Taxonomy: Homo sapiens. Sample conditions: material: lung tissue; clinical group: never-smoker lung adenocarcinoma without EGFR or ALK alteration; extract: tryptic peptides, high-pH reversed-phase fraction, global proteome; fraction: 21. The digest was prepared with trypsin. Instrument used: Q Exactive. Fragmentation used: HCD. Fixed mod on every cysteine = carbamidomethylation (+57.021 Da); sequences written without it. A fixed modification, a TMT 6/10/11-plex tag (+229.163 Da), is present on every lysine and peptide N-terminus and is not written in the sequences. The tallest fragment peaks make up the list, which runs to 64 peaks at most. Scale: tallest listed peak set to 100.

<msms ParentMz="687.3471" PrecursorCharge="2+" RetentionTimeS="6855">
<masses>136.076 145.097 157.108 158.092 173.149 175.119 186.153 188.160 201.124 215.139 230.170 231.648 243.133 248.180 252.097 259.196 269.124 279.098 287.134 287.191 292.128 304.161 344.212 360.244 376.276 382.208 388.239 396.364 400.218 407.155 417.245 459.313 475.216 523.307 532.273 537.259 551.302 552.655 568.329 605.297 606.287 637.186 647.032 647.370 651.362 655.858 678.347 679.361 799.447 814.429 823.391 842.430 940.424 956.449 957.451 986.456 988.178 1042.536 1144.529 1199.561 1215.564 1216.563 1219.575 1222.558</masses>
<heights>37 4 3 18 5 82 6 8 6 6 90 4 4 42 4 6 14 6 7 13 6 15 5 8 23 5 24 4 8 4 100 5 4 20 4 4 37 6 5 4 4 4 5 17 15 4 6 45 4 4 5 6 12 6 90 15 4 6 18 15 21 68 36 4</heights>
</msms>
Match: GTYQYDLER (prob. 0.99)
Chemical formula: C58[13C]4H93N14[15N]O20
Monoisotopic mass: 1372.6826 Da
Bonds covered: 8 of 8
Species: Homo sapiens
Order not fixed by the main ion series: none
Assigned peaks: 175.119 [y1 +R], 304.161 [y2 +E], 417.245 [y3 +L], 532.273 [y4 +D], 823.391 [y6 +QY], 986.456 [y7 +Y], 287.191 [b1 +G], 388.239 [b2 +T], 551.302 [b3 +Y], 679.361 [b4 +Q], 842.430 [b5 +Y], 957.451 [b6 +D], 157.108 [y1-H2O], 158.092 [y1-NH3], 287.134 [y2-NH3], 400.218 [y3-NH3], 940.424 [b6-NH3], 259.196 [a1], 360.244 [a2], 523.307 [a3], 651.362 [a4], 814.429 [a5], 678.347 [parent-H2O(2+)], 215.139 [int(LE-CO)], 243.133 [int(LE)], 279.098 [int(YD)], 292.128 [int(YQ)], 407.155 [int(QYD)], 136.076 [imm(Y)], 230.170 [tag ion]